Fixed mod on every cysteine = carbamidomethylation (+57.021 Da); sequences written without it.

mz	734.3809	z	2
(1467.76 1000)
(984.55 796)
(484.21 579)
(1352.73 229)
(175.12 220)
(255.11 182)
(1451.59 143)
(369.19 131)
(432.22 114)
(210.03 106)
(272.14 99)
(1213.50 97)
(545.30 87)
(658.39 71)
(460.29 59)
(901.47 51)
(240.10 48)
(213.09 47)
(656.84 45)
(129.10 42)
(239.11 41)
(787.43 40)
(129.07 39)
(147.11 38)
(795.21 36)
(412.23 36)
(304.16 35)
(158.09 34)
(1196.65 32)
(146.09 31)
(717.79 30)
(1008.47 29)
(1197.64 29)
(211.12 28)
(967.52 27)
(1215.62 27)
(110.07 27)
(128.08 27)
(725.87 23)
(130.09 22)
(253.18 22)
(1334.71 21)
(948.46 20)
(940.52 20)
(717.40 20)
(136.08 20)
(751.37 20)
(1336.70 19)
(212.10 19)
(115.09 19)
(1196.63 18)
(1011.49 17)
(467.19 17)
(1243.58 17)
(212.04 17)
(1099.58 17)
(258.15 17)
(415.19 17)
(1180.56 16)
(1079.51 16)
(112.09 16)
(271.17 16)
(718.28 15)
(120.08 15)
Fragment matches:
m/z 112.09: imm. R-NH3
m/z 158.09: y1-NH3
m/z 175.12: y1
m/z 213.09: PD internal
m/z 255.11: b2-NH3
m/z 271.17: y2-NH3
m/z 272.14: b2
m/z 369.19: b3
m/z 460.29: y4
m/z 467.19: b4-NH3
m/z 484.21: b4
m/z 725.87: p-NH3(2+)
m/z 751.37: b7
m/z 967.52: y9-NH3
m/z 984.55: y9
m/z 1008.47: b9
m/z 1079.51: b10
m/z 1099.58: y10
m/z 1180.56: b11
m/z 1196.63: y11
m/z 1334.71: y12-H2O
m/z 1352.73: y12
m/z 1467.76: p
Possible identities:
- DRPDPGLQEATIR (confidence 99%)
Modified residues: none
Chemical formula: C61H102N20O22
Calculated mass: 1466.7478 Da
Precursor mass error: -0.3 ppm
Explained intensity: 69%
Cleavages seen: 9 of 12
Protein's organism: Spodoptera frugiperda

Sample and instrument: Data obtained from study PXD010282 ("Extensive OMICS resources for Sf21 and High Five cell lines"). Species listed for the study: Spodoptera frugiperda and Trichoplusia ni. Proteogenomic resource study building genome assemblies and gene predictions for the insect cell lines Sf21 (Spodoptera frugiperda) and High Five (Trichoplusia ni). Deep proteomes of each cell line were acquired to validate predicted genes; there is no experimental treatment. Recorded for this sample: strain: Sf21; material: cells; extract: tryptic peptides, high pH reversed-phase prefractionated; method: MaxQuant Andromeda peak list, HCD FTMS. Protease for the digest: trypsin. Processing: isotope clusters collapsed and converted to charge 1; other peaks left as measured.